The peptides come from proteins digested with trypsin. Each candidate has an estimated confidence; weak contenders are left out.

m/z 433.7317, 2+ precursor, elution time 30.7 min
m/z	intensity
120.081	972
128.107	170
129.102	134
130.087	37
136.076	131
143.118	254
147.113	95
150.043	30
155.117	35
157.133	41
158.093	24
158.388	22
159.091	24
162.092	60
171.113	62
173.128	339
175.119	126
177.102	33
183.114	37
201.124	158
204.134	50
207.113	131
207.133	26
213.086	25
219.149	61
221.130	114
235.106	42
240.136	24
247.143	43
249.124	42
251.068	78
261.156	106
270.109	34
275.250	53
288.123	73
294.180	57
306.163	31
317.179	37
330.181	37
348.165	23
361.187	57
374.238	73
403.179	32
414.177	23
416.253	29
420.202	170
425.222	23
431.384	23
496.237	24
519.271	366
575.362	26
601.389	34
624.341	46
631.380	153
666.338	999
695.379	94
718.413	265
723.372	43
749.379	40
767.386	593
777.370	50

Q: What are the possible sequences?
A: {"VTFVNMR": "99%"}

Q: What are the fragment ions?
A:
120.081,Imm-F
158.093,y1-NH3
173.128,a2
175.119,y1
183.114,b2-H2O
201.124,b2
219.149,internal FV-CO
221.130,internal TF-CO
247.143,internal FV
249.124,internal TF
306.163,y2
330.181,b3-H2O
361.187,internal FVN
403.179,y3-NH3
420.202,y3
425.222,precursor-NH3 2+
519.271,y4
666.338,y5
749.379,y6-H2O
767.386,y6

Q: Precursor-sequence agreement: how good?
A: Using the theoretical m/z of 433.7313, one obtains an error of +1.0 ppm.